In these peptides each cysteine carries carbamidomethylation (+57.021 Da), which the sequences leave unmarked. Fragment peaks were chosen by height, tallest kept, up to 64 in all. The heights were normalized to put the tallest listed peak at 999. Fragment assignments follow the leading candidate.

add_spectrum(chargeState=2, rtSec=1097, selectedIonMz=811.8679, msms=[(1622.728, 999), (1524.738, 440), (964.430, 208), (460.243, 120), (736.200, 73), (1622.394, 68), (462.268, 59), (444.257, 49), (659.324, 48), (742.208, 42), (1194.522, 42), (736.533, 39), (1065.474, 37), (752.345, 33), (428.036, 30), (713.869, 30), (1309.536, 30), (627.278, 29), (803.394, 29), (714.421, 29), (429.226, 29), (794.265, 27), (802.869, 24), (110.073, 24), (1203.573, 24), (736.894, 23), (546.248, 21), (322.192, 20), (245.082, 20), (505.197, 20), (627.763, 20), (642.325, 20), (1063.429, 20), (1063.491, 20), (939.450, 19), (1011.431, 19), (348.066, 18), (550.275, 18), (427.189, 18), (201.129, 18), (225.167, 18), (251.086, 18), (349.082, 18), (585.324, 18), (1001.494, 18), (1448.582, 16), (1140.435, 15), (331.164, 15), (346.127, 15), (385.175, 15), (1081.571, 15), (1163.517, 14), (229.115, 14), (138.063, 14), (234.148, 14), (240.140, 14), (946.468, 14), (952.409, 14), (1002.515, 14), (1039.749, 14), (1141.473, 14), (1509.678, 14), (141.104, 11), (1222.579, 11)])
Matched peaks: 234.148 (y2); 429.226 (b4); 460.243 (y4); 659.324 (b6); 752.345 (y6); 802.869 (prec-H2O++); 964.430 (y8); 1065.474 (y9); 1163.517 (b10); 1194.522 (y10); 1309.536 (y11); 1509.678 (y13)
Potential peptides: {"LSLDETPDYEPESK": "90%"}
Mods: none; Formula: C70H107N15O29; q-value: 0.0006; Measured neutral mass: 1621.721 Da; Order not fixed by the main ion series: S2-L3, P7-D8, Y9-E10, P11-E12, S13-K14

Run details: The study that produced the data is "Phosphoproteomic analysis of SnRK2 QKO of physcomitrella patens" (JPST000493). Phosphopeptide analysis by LC-MS/MS on a TripleTOF 5600; identification with Mascot and label-free quantification with Skyline. Conditions of this sample: organism: Physcomitrella patens. The protein sample was treated with trypsin for digestion. Data were collected on TripleTOF 5600.